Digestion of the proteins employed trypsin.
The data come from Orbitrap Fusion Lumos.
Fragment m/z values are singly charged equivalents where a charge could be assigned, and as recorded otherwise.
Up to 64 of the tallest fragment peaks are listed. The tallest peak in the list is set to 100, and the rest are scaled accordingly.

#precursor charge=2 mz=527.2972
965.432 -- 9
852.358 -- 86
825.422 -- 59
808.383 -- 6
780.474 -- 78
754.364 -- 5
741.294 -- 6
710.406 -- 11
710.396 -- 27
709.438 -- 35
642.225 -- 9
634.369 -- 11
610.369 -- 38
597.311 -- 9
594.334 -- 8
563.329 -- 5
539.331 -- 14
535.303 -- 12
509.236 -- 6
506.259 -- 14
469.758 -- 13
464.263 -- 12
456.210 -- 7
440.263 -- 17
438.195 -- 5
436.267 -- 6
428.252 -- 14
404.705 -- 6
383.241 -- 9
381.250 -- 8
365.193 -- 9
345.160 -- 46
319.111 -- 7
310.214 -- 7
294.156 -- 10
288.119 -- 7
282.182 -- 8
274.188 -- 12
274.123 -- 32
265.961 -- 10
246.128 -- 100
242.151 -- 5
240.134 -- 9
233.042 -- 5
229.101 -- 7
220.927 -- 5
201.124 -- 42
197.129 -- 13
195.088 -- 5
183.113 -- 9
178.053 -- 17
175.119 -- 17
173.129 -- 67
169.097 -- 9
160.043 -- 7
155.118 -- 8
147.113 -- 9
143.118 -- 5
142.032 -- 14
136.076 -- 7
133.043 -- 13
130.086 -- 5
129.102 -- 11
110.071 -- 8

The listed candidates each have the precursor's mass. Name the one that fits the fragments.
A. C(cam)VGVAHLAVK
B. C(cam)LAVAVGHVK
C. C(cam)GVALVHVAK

Best fit: B

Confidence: confident, 99%
Assignments: 246.128 = a2, 780.474 = y8, 345.160 = b3, 610.369 = y6, 709.438 = y7, 274.123 = b2, 440.263 = y4, 539.331 = y5, 133.043 = a1, 129.102 = y1-H2O, 294.156 = int. VGH, 383.241 = y3, 147.113 = y1, 365.193 = int. AVGH, 110.071 = imm H, 130.086 = y1-NH3, 242.151 = int. AVA